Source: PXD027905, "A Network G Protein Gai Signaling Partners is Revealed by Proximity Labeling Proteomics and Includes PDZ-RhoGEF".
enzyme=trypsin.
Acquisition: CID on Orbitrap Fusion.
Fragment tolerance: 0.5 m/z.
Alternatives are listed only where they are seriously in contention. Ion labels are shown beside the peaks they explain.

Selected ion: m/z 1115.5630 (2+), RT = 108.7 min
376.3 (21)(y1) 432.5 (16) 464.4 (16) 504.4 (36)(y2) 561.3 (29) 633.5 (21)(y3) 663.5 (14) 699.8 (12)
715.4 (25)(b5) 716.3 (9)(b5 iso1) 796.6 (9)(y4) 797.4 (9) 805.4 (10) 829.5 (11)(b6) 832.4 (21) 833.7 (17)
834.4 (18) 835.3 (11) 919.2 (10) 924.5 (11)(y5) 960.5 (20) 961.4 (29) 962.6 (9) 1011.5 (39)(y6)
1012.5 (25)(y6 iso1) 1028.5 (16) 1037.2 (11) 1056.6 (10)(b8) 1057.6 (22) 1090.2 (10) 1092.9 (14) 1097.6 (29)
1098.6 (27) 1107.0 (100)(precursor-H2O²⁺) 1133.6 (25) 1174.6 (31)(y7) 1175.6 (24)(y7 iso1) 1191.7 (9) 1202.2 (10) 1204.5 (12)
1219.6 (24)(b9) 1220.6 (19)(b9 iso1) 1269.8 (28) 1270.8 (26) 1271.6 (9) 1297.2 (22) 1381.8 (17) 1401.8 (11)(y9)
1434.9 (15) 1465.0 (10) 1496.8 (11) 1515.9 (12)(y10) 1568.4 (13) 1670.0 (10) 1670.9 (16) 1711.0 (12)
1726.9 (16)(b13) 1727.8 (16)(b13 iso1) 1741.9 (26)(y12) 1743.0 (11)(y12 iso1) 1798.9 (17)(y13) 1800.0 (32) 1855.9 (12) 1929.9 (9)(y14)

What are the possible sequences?
[TMT6plex]-AMGPENNLYSQYEQK[TMT6plex] [99%]

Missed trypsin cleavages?
No missed sites.